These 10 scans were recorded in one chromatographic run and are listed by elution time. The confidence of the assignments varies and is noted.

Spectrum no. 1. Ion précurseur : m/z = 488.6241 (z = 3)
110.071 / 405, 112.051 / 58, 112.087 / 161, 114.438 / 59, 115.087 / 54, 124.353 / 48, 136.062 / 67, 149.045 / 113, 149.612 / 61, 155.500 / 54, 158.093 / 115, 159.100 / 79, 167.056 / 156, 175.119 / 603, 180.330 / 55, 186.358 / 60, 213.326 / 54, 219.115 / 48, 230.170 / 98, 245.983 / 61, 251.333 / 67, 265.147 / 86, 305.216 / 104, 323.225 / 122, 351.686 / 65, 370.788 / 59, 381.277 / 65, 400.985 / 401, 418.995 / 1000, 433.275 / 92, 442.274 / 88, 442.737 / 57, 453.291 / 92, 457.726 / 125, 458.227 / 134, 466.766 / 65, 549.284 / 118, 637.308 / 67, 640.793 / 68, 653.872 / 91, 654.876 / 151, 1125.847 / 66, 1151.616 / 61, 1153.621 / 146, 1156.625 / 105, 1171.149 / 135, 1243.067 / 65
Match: none found
Measured neutral mass: 1462.850 Da

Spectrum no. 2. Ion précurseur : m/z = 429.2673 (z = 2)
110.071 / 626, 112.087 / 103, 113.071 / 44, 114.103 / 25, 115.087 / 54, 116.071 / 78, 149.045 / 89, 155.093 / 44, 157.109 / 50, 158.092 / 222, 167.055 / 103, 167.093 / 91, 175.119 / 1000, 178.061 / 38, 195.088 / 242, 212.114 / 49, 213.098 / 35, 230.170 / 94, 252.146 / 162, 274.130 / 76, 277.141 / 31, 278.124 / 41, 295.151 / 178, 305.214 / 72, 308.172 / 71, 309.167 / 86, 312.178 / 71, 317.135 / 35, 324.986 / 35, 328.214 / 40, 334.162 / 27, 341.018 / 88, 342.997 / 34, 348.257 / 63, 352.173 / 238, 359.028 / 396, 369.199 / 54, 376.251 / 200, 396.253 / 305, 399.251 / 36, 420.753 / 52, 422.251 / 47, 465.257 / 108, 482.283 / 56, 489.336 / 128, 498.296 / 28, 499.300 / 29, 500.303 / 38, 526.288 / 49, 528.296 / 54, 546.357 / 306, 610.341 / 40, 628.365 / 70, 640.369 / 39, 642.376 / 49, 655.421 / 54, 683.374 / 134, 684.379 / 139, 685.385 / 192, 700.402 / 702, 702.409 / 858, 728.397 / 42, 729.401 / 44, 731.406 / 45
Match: none found
Measured neutral mass: 856.520 Da

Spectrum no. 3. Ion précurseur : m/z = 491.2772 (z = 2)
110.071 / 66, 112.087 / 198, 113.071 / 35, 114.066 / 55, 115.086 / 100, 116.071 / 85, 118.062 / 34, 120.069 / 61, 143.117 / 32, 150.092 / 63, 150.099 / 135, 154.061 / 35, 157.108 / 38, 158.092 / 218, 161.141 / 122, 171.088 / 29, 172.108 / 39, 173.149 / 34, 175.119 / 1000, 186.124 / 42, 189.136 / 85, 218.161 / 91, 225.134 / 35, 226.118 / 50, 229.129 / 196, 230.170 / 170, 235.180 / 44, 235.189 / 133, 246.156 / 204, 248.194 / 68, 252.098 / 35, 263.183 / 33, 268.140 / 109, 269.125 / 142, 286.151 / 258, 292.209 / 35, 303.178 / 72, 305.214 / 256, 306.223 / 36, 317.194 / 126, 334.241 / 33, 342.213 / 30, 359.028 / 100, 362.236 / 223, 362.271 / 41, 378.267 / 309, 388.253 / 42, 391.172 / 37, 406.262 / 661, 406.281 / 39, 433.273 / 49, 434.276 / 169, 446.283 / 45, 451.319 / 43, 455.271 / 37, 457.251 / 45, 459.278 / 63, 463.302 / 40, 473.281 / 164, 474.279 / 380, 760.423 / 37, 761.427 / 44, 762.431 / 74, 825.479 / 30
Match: no peptide assigned
Measured neutral mass: 980.540 Da

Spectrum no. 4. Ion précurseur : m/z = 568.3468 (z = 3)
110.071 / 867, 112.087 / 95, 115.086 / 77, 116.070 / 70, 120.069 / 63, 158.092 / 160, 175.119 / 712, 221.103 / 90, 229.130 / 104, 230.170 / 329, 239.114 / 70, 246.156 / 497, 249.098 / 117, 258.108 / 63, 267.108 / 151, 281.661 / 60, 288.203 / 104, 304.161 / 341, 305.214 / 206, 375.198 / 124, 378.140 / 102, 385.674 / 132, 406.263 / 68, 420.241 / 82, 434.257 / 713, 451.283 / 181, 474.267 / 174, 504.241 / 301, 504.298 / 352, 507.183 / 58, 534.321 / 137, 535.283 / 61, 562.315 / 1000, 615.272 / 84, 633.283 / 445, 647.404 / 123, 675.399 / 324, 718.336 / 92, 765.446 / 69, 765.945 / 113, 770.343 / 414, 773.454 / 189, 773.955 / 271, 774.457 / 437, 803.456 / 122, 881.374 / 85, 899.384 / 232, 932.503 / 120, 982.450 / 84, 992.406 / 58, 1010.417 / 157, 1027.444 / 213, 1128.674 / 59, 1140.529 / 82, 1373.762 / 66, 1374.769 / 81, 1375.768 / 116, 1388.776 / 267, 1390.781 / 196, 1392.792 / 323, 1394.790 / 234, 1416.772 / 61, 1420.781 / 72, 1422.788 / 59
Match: (+304.21)-EQLLSERRLVR
Chance of being right: 0.50
Runners-up: something else (confidence 0.50)
Measured neutral mass: 1702.019 Da
Fragment matches:
175.119,y1
434.257,b1
562.315,b2
675.399,b3
158.092,y1-17
406.263,a1
534.321,a2
647.404,a3
112.087,R-17 immonium
305.214,whole tag

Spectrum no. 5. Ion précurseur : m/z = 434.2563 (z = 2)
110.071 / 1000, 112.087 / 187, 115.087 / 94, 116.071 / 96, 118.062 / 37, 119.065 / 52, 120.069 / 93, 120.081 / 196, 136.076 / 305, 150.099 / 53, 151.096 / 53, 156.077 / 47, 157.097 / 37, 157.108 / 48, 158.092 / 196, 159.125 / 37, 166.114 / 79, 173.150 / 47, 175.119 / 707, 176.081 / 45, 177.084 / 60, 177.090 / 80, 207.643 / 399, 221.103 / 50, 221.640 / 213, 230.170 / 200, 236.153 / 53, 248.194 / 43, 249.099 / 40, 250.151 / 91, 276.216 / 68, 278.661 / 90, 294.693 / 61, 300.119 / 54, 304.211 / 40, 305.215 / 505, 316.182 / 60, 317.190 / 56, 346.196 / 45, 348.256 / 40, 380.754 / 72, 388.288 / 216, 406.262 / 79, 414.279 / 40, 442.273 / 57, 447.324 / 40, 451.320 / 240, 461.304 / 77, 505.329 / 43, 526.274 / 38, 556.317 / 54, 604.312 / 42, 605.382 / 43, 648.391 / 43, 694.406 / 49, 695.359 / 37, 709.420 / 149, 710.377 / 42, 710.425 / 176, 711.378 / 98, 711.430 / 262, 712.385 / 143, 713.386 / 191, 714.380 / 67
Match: unidentified
Measured neutral mass: 866.498 Da

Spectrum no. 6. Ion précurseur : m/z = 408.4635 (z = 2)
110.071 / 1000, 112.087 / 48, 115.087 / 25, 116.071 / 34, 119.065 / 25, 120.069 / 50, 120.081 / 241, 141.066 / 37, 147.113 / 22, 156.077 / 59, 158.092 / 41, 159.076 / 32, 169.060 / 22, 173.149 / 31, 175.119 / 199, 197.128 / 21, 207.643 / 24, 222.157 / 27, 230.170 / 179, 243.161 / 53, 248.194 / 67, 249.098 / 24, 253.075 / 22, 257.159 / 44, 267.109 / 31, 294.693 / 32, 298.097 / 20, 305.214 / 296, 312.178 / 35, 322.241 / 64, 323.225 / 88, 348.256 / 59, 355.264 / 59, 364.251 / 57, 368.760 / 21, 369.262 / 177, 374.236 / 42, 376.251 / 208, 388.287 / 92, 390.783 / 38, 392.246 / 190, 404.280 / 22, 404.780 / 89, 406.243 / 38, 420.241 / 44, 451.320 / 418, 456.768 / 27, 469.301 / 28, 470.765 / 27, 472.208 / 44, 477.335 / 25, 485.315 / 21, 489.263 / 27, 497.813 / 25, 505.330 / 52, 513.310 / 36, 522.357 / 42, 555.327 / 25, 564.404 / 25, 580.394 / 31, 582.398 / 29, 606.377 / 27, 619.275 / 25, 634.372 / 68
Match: none found
Measured neutral mass: 814.912 Da

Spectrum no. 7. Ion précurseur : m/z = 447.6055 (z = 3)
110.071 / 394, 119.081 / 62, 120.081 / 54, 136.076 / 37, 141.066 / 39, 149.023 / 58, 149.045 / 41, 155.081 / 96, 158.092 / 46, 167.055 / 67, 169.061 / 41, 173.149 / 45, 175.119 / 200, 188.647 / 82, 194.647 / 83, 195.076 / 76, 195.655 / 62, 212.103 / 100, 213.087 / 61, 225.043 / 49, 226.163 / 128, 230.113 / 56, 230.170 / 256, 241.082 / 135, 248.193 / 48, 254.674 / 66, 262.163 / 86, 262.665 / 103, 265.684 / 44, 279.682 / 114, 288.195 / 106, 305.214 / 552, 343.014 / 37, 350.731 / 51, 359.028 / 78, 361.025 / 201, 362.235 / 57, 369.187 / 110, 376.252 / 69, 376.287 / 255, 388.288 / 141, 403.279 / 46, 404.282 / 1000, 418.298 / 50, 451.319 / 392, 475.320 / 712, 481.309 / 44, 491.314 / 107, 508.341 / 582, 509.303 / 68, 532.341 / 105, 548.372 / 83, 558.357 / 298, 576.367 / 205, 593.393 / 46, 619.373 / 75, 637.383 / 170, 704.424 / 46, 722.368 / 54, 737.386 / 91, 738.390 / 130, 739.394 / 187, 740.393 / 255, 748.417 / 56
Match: (+304.21)-VATQEGK(+304.21)
Chance of being right: 0.80
Runners-up: something else (confidence 0.20)
Measured neutral mass: 1339.795 Da
Fragment matches:
451.319,y1
226.163,y1(2+)
508.341,y2
254.674,y2(2+)
637.383,y3
404.282,b1
475.320,b2
576.367,b3
704.424,b4
491.314,y2-17
619.373,y3-18
748.417,y4-17
558.357,b3-18
376.287,a1
548.372,a3
212.103,TQ-18 internal
230.113,TQ internal
305.214,whole tag

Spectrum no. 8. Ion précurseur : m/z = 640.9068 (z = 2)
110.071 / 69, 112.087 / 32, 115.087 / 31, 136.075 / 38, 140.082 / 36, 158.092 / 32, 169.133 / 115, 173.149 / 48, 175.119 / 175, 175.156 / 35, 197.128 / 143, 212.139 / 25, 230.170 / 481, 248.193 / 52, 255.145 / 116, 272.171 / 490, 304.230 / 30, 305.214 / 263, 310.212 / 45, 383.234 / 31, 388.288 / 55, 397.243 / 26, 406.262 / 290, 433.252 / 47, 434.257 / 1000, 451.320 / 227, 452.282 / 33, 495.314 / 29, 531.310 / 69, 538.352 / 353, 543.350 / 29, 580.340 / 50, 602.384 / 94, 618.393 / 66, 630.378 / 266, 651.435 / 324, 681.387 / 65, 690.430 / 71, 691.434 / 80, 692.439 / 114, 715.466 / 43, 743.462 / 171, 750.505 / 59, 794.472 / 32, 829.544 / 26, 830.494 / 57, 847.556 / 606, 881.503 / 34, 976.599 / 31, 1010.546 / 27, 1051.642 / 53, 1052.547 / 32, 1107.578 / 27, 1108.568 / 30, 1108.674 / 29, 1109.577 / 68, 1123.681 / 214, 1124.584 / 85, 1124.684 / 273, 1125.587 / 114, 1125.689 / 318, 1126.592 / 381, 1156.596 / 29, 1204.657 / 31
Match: none found
Measured neutral mass: 1279.799 Da

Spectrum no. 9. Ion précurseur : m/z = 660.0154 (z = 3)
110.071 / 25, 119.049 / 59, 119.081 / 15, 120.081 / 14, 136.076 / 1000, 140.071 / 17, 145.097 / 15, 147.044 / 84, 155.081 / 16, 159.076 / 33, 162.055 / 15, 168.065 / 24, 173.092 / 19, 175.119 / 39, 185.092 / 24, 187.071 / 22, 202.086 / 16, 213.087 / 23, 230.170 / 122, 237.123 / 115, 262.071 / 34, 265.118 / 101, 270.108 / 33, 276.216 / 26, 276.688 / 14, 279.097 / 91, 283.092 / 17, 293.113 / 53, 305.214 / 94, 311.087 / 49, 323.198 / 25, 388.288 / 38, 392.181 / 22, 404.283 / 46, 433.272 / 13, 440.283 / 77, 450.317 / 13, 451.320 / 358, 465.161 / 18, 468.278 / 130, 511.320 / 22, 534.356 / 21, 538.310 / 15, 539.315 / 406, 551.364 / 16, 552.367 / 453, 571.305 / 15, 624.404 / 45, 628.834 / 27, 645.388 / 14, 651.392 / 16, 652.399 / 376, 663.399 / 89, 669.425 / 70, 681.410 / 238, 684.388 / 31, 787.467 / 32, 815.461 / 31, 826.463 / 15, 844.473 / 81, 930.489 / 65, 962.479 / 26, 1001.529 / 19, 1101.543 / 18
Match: no confident match
Measured neutral mass: 1977.024 Da

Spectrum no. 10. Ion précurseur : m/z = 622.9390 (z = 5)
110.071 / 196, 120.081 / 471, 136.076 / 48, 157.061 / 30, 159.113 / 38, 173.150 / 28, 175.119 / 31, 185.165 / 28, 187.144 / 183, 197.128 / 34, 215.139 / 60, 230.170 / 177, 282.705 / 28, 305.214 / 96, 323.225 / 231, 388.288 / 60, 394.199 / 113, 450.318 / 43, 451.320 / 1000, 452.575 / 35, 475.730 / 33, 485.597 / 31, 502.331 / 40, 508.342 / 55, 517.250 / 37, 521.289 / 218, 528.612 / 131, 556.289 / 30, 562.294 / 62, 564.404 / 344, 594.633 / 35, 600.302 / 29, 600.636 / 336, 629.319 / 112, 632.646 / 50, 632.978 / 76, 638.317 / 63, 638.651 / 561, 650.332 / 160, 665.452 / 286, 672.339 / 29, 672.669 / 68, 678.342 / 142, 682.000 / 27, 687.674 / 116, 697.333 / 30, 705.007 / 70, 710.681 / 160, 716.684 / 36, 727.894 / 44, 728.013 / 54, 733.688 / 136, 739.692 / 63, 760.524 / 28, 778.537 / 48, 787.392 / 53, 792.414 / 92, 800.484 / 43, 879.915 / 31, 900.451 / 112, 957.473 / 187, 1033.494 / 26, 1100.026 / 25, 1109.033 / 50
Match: unassigned
Measured neutral mass: 3109.659 Da

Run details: Taxon: Homo sapiens. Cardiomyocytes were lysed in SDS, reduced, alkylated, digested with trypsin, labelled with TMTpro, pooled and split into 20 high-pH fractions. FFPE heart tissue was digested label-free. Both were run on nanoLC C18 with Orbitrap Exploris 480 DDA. Digest: trypsin. Fragmentation by HCD; spectra measured on Orbitrap Exploris 480.